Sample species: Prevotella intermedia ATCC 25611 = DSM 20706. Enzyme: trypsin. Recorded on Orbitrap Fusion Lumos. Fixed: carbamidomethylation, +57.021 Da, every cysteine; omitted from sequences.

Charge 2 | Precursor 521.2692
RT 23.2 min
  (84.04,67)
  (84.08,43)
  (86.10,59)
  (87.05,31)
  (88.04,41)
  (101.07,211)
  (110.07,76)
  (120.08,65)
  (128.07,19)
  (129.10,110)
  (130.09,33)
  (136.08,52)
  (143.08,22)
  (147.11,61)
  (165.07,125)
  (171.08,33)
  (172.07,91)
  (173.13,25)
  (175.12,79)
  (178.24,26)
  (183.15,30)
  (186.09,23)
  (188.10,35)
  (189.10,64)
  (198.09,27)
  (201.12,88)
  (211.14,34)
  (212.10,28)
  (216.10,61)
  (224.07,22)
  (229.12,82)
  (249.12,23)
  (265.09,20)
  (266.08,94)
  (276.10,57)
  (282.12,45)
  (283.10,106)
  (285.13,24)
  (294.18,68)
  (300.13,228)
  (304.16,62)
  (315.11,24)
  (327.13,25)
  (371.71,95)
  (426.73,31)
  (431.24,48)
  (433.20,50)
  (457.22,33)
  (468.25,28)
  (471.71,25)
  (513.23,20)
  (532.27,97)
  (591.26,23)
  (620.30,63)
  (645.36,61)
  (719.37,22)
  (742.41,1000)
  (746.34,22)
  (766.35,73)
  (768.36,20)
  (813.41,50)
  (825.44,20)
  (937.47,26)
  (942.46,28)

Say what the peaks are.
imm(E-H2O) = 84.04; imm(L/I) = 86.10; a1 = 87.05; imm(Q) = 101.07; b2 = 172.07; y1 = 175.12; internal-PI-CO = 183.15; internal-GQ = 186.09; internal-VE-CO = 201.12; internal-PI = 211.14; internal-VE = 229.12; b3-H2O = 282.12; b3-NH3 = 283.10; b3 = 300.13; y2 = 304.16; y6++ = 371.71; y7-H2O++ = 426.73; y3 = 433.20; y4 = 532.27; y5 = 645.36; y6 = 742.41

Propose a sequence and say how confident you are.
- NGQPIVEER - 99%

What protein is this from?
TonB-dependent receptor plug domain protein/RagA protein (PIOMA14_I_1589, A0A0S3UKS1), residues 897 to 905; number of other genes with the same peptide: 13.

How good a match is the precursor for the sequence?
The error is -1.2 ppm, given a calculated m/z of 521.2698.

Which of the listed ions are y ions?
y1, y2, y3, y4, y5 and y6.